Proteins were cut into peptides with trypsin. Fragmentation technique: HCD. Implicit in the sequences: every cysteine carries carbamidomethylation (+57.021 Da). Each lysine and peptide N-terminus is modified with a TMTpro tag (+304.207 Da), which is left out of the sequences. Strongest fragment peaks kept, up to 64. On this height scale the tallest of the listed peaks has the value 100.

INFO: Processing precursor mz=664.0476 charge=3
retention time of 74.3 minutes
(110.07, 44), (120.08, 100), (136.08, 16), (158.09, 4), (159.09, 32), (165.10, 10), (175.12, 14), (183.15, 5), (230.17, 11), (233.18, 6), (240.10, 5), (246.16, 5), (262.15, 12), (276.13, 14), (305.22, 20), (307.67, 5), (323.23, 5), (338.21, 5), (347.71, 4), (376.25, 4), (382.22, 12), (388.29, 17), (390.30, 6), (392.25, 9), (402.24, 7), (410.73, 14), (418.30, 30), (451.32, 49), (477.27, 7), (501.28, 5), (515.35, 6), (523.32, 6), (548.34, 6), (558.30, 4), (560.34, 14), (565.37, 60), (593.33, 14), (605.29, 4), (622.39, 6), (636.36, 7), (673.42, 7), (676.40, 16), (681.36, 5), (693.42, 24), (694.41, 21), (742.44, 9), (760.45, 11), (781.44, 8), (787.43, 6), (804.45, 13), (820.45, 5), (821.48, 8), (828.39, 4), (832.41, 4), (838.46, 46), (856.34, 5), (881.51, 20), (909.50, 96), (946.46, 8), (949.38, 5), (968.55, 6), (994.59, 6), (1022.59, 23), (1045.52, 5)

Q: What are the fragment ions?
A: imm. F 120.08, b6 909.50, b2 565.37, y1 451.32, b5 838.46, b1 418.30, y3 693.42, b7 1022.59, b3 694.41, a6 881.51, cleaved tag 305.22, b3-H2O 676.40, int. FQ 276.13, y4-NH3 804.45, y4 821.48, b4 781.44, a7 994.59, a1 390.30, y5 968.55, y2-NH3 548.34, b5-H2O 820.45

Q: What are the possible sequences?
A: LFESGAIFQQNK - confident, 99%

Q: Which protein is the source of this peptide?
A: Zinc finger BED domain-containing protein 4 (ZBED4, O75132), residues 440 to 451.

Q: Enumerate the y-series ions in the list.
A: y1, y3, y4 and y5.

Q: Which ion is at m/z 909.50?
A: Assignment for m/z 909.50: b6, i.e. the first 6 residues (LFESGA), charge 1+.